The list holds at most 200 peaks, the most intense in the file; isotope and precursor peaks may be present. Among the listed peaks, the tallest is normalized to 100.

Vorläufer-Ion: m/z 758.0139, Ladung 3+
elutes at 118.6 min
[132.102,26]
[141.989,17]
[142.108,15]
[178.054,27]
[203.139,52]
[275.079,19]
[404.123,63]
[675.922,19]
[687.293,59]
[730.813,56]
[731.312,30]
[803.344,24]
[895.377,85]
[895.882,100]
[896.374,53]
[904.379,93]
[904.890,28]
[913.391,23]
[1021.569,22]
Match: C(+57.02)NEVKDDDLFHSYTTIMAL
How sure: 0.90
PTMs: carbamidomethylation on C1; Formula: C98H150N24O34S2; Matched intensity: 52%; Backbone bonds with an ion: 7 of 18; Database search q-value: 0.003; Organism: Homo sapiens; Stretches of unproven order: C1-N2, V4-H11, Y13-T15, I16-M17
Fragment matches:
132.102	y_1
203.139	y_2
275.079	b_2
404.123	b_3
687.293	b_11^2+
730.813	b_12^2+
731.312	b_12^2+ M+1
904.379	b_15-H2O^2+
913.391	b_15^2+

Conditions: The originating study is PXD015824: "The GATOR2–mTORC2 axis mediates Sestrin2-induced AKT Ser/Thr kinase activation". Biological source: Homo sapiens. Peptides were generated by digestion with trypsin. Instrument: Orbitrap Fusion, HCD.